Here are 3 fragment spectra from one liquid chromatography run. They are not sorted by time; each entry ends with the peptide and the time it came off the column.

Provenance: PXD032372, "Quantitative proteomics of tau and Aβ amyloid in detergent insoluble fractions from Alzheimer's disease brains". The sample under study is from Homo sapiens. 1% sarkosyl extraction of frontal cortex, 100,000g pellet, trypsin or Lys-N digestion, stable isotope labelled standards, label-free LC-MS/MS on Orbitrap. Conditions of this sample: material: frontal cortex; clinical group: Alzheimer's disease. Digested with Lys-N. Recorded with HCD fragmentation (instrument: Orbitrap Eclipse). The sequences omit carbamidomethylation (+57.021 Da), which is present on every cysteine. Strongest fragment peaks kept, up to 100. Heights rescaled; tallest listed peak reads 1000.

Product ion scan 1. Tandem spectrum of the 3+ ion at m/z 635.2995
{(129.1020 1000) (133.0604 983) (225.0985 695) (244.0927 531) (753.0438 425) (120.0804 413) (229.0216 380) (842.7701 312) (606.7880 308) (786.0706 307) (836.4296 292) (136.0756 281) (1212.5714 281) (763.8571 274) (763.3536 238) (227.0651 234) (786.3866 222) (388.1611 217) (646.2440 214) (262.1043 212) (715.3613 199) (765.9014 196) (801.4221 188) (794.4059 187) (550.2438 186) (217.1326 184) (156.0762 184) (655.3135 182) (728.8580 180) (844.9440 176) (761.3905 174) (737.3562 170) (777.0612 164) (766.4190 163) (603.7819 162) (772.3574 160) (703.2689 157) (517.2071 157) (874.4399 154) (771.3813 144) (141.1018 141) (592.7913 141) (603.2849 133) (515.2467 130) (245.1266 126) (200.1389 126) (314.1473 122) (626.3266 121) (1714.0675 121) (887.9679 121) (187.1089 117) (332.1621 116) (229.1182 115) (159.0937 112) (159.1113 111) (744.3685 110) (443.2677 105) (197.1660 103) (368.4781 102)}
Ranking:
1. SHYEEGPGKNLPFSVEN, very strong, 99%
Fragment matches: 120.0804 = Imm-F, 133.0604 = y1, 136.0756 = Imm-Y, 159.1113 = SV-CO internal, 187.1089 = SV internal, 217.1326 = PF-CO internal, 225.0985 = b2, 229.1182 = VE internal, 244.0927 = y2-H2O, 245.1266 = PF internal, 262.1043 = y2, 332.1621 = PFS internal, 388.1611 = b3, 517.2071 = b4, 550.2438 = b10²⁺, 606.7880 = b11²⁺, 646.2440 = b5, 655.3135 = b12²⁺, 703.2689 = b6, 728.8580 = b13²⁺, 763.3536 = b14-H2O²⁺, 763.8571 = b14-NH3²⁺, 772.3574 = b14²⁺, 1212.5714 = b11
RT: 58.5 min

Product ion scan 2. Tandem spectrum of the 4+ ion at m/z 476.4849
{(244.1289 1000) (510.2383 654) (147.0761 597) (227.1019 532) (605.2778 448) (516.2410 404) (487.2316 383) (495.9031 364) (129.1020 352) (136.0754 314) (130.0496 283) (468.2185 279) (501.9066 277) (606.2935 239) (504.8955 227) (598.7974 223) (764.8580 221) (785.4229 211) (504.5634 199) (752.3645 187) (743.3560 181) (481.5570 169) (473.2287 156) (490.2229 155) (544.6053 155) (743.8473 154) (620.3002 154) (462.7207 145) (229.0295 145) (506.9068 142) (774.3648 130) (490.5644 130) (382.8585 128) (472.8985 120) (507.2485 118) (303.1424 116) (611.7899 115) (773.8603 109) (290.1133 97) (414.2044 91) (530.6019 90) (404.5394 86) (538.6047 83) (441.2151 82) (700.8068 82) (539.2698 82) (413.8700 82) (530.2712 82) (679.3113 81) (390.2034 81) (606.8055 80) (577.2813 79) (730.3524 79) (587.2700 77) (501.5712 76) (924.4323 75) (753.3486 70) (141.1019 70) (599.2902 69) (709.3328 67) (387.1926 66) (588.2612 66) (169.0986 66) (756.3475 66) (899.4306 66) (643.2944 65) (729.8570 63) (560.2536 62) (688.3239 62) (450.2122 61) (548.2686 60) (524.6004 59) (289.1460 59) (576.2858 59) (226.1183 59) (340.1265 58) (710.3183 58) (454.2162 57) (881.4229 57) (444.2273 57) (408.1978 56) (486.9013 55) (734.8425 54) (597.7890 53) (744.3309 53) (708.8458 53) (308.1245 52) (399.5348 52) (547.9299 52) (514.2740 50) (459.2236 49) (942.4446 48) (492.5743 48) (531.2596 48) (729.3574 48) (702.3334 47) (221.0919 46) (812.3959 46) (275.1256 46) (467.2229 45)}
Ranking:
1. KDSHHPAR[+0.9840]TAHYGSLPQ, strong, 90%
Fragment matches: 130.0496 = y1-NH3, 136.0754 = Imm-Y, 141.1019 = PA-CO internal, 147.0761 = y1, 169.0986 = PA internal, 221.0919 = YG internal, 226.1183 = b2-H2O, 227.1019 = b2-NH3, 244.1289 = b2, 275.1256 = HH internal, 290.1133 = YGS-H2O internal, 303.1424 = b5²⁺, 308.1245 = YGS internal, 340.1265 = DSH internal, 413.8700 = b11³⁺, 414.2044 = b11³⁺ 13C, 450.2122 = b4-H2O, 468.2185 = b4, 507.2485 = b9-H2O²⁺, 516.2410 = b14³⁺, 577.2813 = a5, 587.2700 = b5-H2O, 605.2778 = b5, 611.7899 = b11-NH3²⁺, 620.3002 = b11²⁺, 702.3334 = b6, 756.3475 = b7-NH3, 764.8580 = b14-H2O²⁺, 773.8603 = b14²⁺, 774.3648 = b14²⁺ 13C
RT: 23.5 min

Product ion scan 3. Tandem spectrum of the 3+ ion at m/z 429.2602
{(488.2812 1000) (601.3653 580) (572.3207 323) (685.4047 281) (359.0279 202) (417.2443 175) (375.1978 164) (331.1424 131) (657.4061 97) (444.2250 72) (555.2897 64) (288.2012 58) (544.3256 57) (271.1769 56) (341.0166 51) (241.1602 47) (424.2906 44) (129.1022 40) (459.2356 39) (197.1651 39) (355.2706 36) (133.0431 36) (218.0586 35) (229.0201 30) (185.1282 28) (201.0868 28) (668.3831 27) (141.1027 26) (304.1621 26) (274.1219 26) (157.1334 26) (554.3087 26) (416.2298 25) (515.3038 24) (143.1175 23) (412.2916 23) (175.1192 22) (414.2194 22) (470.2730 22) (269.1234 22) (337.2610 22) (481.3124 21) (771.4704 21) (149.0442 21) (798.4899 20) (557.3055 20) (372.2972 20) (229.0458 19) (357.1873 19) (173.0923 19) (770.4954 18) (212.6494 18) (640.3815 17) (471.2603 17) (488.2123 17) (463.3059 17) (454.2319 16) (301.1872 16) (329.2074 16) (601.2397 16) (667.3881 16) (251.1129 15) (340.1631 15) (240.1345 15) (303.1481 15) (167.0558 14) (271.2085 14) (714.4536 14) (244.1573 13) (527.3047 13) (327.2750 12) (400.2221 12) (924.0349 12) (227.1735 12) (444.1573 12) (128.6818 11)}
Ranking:
1. KLLCGLLAERL, very strong, 99%
Fragment matches: 133.0431 = Imm-C(cam), 157.1334 = LA-CO internal, 173.0923 = AE-CO internal, 185.1282 = LA internal, 201.0868 = AE internal, 218.0586 = CG internal, 227.1735 = LL internal, 271.1769 = y2-NH3, 274.1219 = LC internal, 288.2012 = y2, 301.1872 = y5²⁺, 327.2750 = a3, 331.1424 = LCG internal, 337.2610 = b3-H2O, 355.2706 = b3, 357.1873 = AER internal, 400.2221 = y3-NH3, 417.2443 = y3, 444.2250 = LLCG internal, 470.2730 = y4-H2O, 488.2812 = y4, 515.3038 = b4, 544.3256 = a5, 554.3087 = b5-H2O, 555.2897 = b5-NH3, 572.3207 = b5, 601.3653 = y5, 657.4061 = a6, 667.3881 = b6-H2O, 668.3831 = b6-NH3, 685.4047 = b6, 714.4536 = y6, 770.4954 = a7, 771.4704 = y7, 798.4899 = b7
RT: 73.6 min